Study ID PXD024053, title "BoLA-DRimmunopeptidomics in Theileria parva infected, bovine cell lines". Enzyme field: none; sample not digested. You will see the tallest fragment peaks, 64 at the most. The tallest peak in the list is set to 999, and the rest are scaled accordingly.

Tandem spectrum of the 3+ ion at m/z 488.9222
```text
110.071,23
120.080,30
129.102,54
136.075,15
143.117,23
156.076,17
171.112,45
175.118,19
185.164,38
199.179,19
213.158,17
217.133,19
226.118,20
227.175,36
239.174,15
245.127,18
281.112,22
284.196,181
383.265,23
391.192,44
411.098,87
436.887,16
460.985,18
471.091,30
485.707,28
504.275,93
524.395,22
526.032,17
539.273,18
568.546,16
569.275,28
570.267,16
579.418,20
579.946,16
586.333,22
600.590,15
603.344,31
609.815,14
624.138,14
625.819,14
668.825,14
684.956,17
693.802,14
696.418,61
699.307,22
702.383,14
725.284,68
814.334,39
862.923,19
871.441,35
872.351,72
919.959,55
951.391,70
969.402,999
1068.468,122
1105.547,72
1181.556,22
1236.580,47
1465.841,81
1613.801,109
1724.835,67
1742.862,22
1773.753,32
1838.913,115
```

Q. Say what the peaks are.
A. 110.071 is Imm-H, 120.080 is Imm-F, 143.117 is a2, 156.076 is y1, 171.112 is b2, 185.164 is int LV-CO, 199.179 is int IL-CO, 213.158 is int LV, 217.133 is int PF-CO, 227.175 is int IL, 245.127 is int PF, 284.196 is b3, 383.265 is int GILV, 570.267 is int PFTSH, 699.307 is int PFTSHE, 725.284 is y6, 872.351 is y7, 951.391 is y8-H2O, 969.402 is y8, 1068.468 is y9, 1181.556 is y10

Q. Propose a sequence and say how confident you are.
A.
  IGILVPFTSHEDH | 99%

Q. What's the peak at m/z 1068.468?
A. Ion: y9. m/z: 1068.468. Corresponds to the last 9 residues (VPFTSHEDH), charge 1+.

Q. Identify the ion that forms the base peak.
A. The m/z 969.402 peak is y8, meaning the last 8 residues (PFTSHEDH), charge 1+.